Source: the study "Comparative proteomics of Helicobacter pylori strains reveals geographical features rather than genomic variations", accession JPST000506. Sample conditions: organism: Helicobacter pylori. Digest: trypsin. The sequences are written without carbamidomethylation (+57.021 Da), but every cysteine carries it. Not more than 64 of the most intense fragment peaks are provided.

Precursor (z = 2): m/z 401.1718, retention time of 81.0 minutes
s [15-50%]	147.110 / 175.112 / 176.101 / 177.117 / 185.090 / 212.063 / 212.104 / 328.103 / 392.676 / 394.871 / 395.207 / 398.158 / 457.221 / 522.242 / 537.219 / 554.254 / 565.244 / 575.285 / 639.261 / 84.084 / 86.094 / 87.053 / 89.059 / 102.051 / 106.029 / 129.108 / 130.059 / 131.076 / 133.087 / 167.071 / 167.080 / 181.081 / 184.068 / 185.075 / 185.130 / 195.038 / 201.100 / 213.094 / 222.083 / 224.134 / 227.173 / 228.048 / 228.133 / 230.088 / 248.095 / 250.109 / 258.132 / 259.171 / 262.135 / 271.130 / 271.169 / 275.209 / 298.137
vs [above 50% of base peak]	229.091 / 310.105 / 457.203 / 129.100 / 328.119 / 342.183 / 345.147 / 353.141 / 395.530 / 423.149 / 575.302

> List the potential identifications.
{"NNIDPND": "good"}

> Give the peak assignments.
86.094 L/I immonium; 87.053 a1; 201.100 a2; 212.063 b2-NH3; 229.091 b2; 230.088 y2-H2O; 248.095 y2; 328.119 y3-NH3; 342.183 b3; 345.147 y3; 392.676 prec-NH3++; 457.203 b4; 537.219 b5-NH3; 554.254 b5

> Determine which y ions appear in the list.
y2 and y3.